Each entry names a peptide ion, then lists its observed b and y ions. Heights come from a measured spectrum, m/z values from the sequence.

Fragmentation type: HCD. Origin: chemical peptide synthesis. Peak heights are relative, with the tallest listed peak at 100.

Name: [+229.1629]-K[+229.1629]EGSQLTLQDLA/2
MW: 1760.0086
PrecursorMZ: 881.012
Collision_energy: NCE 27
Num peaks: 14
446.225 3 y4
551.337 7 b6^2+
587.428 1 b1
601.861 16 b7^2+
658.403 18 b8^2+
716.471 2 b2
722.432 28 b9^2+
779.946 100 b10^2+
836.488 36 b11^2+
860.524 1 b4
988.583 2 b5
1101.667 4 b6
1202.714 3 b7
1315.799 3 b8

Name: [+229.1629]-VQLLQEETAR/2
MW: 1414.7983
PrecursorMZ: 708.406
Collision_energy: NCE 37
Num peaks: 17
175.119 95 y1
246.156 19 y2
329.239 84 b1
347.204 50 y3
457.297 100 b2
476.246 41 y4
570.381 92 b3
605.289 12 y5
683.465 67 b4
733.348 16 y6
811.524 34 b5
846.432 25 y7
940.567 23 b6
959.516 23 y8
1069.609 20 b7
1087.574 41 y9
1170.657 5 b8

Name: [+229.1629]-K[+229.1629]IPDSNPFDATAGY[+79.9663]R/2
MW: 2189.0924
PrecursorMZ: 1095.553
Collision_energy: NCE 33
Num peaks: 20
175.119 13 y1
475.170 6 y3
546.207 7 y4
587.428 68 b1
647.255 6 y5
700.512 68 b2
718.292 100 y6
736.911 7 b9^2+
772.430 5 b10^2+
822.953 4 b11^2+
833.319 8 y7
912.592 79 b4
999.624 5 b5
1008.498 5 b14^2+
1077.440 32 y9
1113.667 24 b6
1278.515 54 y11
1472.815 49 b9
1490.595 45 y13
1603.679 11 y14

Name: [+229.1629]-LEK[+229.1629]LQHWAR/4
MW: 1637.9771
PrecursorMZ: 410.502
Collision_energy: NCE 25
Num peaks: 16
175.119 8 y1
216.621 2 y3^2+
246.156 19 y2
285.151 23 y4^2+
343.254 3 b1
389.903 2 y7^3+
403.257 14 b6^3+
405.722 1 y6^2+
415.281 48 b3^2+
432.235 62 y3
465.283 5 b7^3+
471.823 52 b4^2+
535.852 100 b5^2+
569.294 33 y4
604.382 18 b6^2+
697.353 4 y5

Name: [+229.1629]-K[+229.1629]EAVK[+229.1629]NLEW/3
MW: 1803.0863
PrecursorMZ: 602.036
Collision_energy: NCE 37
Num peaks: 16
205.097 46 y1
294.218 14 b1^2+
358.739 86 b2^2+
394.258 71 b3^2+
443.792 43 b4^2+
622.421 36 b5^2+
679.442 100 b6^2+
716.471 25 b2
735.984 29 b7^2+
787.508 46 b3
800.505 68 b8^2+
886.576 50 b4
918.525 61 y5
1017.593 36 y6
1088.630 39 y7
1217.673 46 y8

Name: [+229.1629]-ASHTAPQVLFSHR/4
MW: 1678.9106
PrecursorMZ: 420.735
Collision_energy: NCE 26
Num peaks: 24
175.119 10 y1
200.109 3 y3^2+
263.153 4 b3^2+
273.643 8 y4^2+
312.178 6 y2
313.677 8 b4^2+
328.519 2 y8^3+
330.185 5 y5^2+
349.195 21 b5^2+
388.239 3 b2
397.722 8 b6^2+
399.210 33 y3
461.751 100 b7^2+
492.275 7 y8^2+
511.285 43 b8^2+
525.298 4 b3
527.793 1 y9^2+
546.278 84 y4
567.827 5 b9^2+
626.346 5 b4
641.361 1 b10^2+
659.362 25 y5
697.383 30 b5
758.431 7 y6

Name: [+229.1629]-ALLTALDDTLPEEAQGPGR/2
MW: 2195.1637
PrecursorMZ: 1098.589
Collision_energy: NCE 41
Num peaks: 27
175.119 9 y1
301.207 100 b1
329.193 11 y3
386.215 18 y4
414.291 97 b2
514.273 7 y5
527.375 56 b3
585.310 41 y6
628.423 43 b4
699.460 27 b5
714.353 24 y7
812.544 10 b6
843.396 3 y8
927.571 13 b7
940.448 34 y9
1042.598 19 b8
1053.532 11 y10
1143.646 9 b9
1154.580 48 y11
1256.730 3 b10
1269.607 29 y12
1384.634 9 y13
1497.718 6 y14
1568.755 9 y15
1669.803 9 y16
1782.887 4 y17
1895.971 1 y18